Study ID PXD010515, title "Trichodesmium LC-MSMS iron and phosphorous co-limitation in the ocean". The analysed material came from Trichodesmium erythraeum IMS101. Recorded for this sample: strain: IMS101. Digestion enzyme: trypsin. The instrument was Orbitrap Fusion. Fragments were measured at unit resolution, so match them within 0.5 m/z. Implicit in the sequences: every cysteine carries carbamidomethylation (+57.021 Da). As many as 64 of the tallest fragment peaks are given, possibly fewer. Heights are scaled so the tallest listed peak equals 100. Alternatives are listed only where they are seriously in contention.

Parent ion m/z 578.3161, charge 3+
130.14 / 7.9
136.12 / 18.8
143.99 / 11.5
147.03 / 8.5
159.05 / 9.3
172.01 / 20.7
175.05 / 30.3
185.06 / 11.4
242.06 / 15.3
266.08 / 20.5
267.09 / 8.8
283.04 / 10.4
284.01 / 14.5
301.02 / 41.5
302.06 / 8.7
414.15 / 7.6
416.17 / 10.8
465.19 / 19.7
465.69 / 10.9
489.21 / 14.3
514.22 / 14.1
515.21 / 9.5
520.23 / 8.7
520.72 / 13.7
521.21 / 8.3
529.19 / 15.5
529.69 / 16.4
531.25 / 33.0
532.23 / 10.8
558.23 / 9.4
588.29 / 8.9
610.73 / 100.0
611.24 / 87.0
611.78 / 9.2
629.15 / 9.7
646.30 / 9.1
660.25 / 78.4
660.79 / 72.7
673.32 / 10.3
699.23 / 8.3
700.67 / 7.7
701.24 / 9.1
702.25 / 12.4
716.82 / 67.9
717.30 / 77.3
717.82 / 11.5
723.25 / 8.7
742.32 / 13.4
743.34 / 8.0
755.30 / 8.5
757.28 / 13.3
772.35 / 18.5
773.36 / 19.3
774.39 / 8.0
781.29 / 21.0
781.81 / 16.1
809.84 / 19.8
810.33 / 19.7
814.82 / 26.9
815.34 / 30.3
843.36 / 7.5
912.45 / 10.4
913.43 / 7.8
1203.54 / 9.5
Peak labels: 136.12: imm. Y; 143.99: a2; 172.01: b2; 175.05: y1; 266.08: y4 2+; 283.04: b3-H2O; 284.01: b3-NH3; 301.02: b3; 414.15: b4; 465.19: y8 2+; 514.22: y4-NH3; 529.69: y9 2+; 531.25: y4; 532.23: y4 13C; 610.73: y10 2+; 646.30: y5; 660.25: y11 2+; 702.25: b13 2+; 717.30: y12 2+; 742.32: y6-NH3; 743.34: y6-NH3 13C; 781.29: y13 2+; 809.84: y14 2+; 843.36: b8-H2O
Possible sequences:
1) NGEIVYQGILDSLRR, probability 0.99
Mods: none
Elemental formula: C75H125N23O24
Mass error: -0.2 ppm
Bonds covered: 11 of 14
Source protein: Translation initiation factor IF-2 (infB, Q10XM3)
Stretches of unproven order: G8-L10, S12-L13